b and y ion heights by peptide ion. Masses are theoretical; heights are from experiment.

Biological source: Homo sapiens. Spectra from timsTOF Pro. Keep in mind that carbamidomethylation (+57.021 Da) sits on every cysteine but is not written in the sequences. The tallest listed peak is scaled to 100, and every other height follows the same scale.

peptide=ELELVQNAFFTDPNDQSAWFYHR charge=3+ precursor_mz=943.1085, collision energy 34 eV
1293.096 37% = y21^2;
1058.469 40% = y17^2;
1001.448 73% = y16^2;
965.929 38% = y15^2;
897.468 44% = b8;
892.395 72% = y14^2;
808.389 74% = y5;
768.337 33% = y12^2;
710.823 48% = y11^2;
584.329 46% = b5;
485.261 100% = b4;
372.177 76% = b3

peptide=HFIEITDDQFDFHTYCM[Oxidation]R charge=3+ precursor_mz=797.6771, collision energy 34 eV
1127.483 12% = y17^2;
1099.505 50% = b9;
971.447 33% = b8;
883.355 24% = y6;
873.892 52% = b14^2;
856.420 61% = b7;
823.368 50% = b13^2;
768.306 63% = y11^2;
746.296 31% = y5;
640.345 25% = b5;
550.256 50% = b9^2;
515.715 32% = y7^2;
482.185 40% = y3;
442.181 100% = y6^2;
398.219 50% = b3;
285.135 49% = b2

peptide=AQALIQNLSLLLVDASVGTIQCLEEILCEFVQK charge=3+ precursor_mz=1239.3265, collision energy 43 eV
1695.808 3% = y13;
1492.873 14% = b14;
1407.719 11% = y11;
1377.846 29% = b13;
1294.635 26% = y10;
1278.778 27% = b12;
1276.143 20% = y22^2;
1165.694 36% = b11;
1165.592 27% = y9;
1112.553 47% = y19^2;
1052.610 29% = b10;
1036.550 56% = y8;
1033.518 18% = y17^2;
983.984 52% = y16^2;
955.474 36% = y15^2;
939.526 36% = b9;
923.466 28% = y7;
904.950 52% = y14^2;
852.494 31% = b8;
848.408 34% = y13^2;
810.381 95% = y6;
739.410 14% = b7;
650.351 41% = y5;
625.367 26% = b6;
583.300 23% = y9^2;
521.308 65% = y4;
497.308 54% = b5;
384.224 100% = b4;
374.240 63% = y3;
275.171 54% = y2;
271.140 35% = b3

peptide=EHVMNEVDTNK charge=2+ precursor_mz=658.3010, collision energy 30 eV
1049.493 6% = y9;
954.399 50% = b8;
950.425 81% = y8;
839.372 77% = b7;
819.384 61% = y7;
740.303 56% = b6;
705.341 62% = y6;
611.261 7% = b5;
497.218 100% = b4;
477.230 57% = y4;
366.177 78% = b3;
362.203 53% = y3;
267.109 21% = b2

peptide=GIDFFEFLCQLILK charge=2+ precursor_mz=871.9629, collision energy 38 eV
1572.813 43% = y12;
1483.729 28% = b12;
1457.786 10% = y11;
1310.718 31% = y10;
1163.649 66% = y9;
1129.502 29% = b9;
1034.607 43% = y8;
969.472 66% = b8;
887.538 52% = y7;
856.388 22% = b7;
774.454 100% = y6;
709.319 65% = b6;
614.424 45% = y5;
580.277 76% = b5;
486.365 33% = y4;
433.208 71% = b4;
373.281 46% = y3;
286.140 55% = b3;
260.197 62% = y2

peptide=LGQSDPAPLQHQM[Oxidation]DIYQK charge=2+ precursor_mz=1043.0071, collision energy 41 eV
1272.633 33% = b12;
1078.499 25% = y8;
813.381 13% = y6;
669.320 57% = b7;
598.283 26% = b6;
551.319 100% = y4;
501.230 64% = b5

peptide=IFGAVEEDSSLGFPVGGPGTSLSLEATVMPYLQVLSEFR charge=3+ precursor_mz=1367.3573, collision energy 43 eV
1476.762 7% = y28^2;
1382.714 67% = y11;
1276.657 31% = y24^2;
1251.673 28% = y10;
1205.568 29% = b12;
1148.547 61% = b11;
948.431 43% = b9;
878.473 8% = y7;
861.399 69% = b8;
626.340 74% = y10^2;
617.329 37% = b6;
538.262 39% = y4;
488.287 100% = b5;
322.187 47% = y2